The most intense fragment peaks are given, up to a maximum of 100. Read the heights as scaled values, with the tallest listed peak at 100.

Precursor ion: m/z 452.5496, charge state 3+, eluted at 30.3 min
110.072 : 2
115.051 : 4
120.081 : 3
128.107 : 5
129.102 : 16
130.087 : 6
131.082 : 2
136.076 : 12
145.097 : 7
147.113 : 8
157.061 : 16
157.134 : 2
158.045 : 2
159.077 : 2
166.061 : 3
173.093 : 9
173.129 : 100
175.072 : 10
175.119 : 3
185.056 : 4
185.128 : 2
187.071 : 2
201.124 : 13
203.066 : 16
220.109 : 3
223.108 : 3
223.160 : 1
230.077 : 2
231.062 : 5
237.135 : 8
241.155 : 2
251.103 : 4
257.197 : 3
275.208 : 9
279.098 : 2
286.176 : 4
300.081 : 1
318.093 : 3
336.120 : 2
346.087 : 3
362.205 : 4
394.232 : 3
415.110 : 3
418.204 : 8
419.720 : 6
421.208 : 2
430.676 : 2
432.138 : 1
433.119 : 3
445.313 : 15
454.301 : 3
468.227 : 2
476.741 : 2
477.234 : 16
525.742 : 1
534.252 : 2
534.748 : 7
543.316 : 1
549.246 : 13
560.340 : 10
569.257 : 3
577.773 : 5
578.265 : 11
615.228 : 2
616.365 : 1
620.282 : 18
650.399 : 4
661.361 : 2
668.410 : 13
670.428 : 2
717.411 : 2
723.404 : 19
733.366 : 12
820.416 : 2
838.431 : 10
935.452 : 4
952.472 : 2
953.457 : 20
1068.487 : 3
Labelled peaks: 129.102 (y(1)-H2O) | 130.087 (y(1)-NH3) | 136.076 (Imm-Y) | 147.113 (y(1)) | 173.129 (a(2)) | 175.072 (int. SD-CO) | 185.056 (int. SD-H2O) | 201.124 (b(2)) | 203.066 (int. SD) | 223.160 (y(4)++) | 231.062 (int. DN(+0.98)) | 251.103 (int. DY-CO) | 257.197 (y(2)-H2O) | 275.208 (y(2)) | 279.098 (int. DY) | 300.081 (int. SDN(+0.98)-H2O) | 318.093 (int. SDN(+0.98)) | 336.120 (int. YDG) | 346.087 (int. DN(+0.98)D) | 362.205 (y(6)++) | 419.720 (y(7)++) | 433.119 (int. SDN(+0.98)D) | 445.313 (y(4)) | 468.227 (y(8)-H2O++) | 477.234 (y(8)++) | 525.742 (y(9)-H2O++) | 534.748 (y(9)++) | 543.316 (y(5)-NH3) | 560.340 (y(5)) | 569.257 (y(10)-H2O++) | 578.265 (y(10)++) | 615.228 (b(6)-H2O) | 723.404 (y(6)) | 820.416 (y(7)-H2O) | 838.431 (y(7)) | 935.452 (y(8)-H2O) | 953.457 (y(8)) | 1068.487 (y(9))
Leading candidate: SLSDN(+0.98)DYDGIKK
Chance of being right: 99%
Other contenders: none close
Mods: deamidation on N5 | Molecular formula: C57H90N14O24 | Theoretical neutral mass: 1354.6252 Da | Error: +1.3 ppm | Intensity explained: 66% | Backbone bonds with an ion: 9 of 11 | Source protein: BRCA2 and CDKN1A-interacting protein (BCCIP, Q9P287) | Position in protein: 65-76 | Neutral mass: 1354.627 Da

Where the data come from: The sample derives from Homo sapiens. Precursors were fragmented using HCD.